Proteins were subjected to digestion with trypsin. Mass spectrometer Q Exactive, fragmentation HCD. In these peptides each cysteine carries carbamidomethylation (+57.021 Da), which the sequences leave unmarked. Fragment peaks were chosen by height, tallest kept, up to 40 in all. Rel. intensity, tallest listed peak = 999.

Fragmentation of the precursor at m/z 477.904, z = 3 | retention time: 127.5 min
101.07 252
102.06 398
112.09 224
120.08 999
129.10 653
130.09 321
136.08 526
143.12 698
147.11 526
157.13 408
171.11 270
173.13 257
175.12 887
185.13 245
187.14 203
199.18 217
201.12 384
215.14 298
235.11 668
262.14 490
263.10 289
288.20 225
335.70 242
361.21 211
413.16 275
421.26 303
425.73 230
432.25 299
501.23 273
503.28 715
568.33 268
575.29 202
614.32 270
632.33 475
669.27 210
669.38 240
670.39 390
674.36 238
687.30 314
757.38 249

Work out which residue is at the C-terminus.
Lysine [K].

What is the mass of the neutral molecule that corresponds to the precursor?
(m/z − 1.00728) × 3 = 1430.690 Da.

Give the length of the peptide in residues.
14 amino acid residues.

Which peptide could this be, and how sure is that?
{"QTEAAADLEAAVDK": "99%"}

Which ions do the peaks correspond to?
101.07: a1; 102.06: imm(E); 129.10: y1-H2O; 130.09: y1-NH3; 147.11: y1; 262.14: y2; 361.21: y3; 413.16: b4-NH3; 432.25: y4; 501.23: b5; 503.28: y5; 614.32: y6-H2O; 632.33: y6; 687.30: b7